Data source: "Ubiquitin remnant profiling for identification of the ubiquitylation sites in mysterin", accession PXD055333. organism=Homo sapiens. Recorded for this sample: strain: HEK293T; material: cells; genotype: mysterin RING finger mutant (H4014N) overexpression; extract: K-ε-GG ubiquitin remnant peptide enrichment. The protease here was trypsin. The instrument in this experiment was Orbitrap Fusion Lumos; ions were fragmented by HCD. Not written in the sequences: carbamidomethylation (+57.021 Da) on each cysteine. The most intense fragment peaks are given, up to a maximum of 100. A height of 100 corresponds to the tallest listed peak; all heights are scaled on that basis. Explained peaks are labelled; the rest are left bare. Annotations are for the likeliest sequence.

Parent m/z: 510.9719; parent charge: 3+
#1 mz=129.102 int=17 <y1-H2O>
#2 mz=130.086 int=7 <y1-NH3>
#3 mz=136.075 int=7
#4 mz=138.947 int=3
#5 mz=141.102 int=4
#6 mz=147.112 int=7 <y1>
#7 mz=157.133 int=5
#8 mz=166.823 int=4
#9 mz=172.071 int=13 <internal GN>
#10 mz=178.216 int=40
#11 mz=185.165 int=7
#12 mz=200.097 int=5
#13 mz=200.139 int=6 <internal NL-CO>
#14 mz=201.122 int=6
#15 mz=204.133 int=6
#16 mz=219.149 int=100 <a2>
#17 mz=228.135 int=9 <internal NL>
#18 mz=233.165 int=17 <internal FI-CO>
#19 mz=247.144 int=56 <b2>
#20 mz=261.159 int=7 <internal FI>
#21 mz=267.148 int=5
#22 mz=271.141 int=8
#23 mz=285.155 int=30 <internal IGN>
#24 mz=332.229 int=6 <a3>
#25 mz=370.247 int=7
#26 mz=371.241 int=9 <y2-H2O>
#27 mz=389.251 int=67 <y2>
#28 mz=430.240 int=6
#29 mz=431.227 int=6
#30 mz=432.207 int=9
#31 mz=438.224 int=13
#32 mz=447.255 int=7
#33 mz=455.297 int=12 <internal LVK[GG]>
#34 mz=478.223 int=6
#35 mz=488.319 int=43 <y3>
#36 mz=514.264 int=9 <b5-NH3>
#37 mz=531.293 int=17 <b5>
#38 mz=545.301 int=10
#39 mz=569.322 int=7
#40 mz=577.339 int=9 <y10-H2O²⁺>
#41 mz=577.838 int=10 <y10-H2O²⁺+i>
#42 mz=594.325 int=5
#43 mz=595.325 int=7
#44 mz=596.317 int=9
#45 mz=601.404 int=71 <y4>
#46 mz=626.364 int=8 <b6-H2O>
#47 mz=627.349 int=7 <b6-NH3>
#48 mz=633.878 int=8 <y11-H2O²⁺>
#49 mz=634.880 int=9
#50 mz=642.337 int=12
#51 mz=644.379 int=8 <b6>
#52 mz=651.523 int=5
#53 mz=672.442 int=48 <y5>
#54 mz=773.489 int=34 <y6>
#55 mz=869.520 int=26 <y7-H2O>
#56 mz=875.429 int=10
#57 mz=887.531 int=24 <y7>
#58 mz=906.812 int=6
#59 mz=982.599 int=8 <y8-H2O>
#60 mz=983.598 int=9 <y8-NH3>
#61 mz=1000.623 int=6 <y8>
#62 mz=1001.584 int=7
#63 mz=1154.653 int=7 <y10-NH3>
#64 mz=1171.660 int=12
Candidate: VFIGNLNTALVK[GG]K (85%) / VFIGNLNTAIVK[GG]K (15%)
PTMs: a diglycine remnant of ubiquitin on K12 | Molecular formula: C70H119N19O19 | Calculated mass: 1529.8930 Da | Precursor error: +0.6 ppm | Share of listed intensity explained: 74% | Precursor neutral mass: 1529.894 Da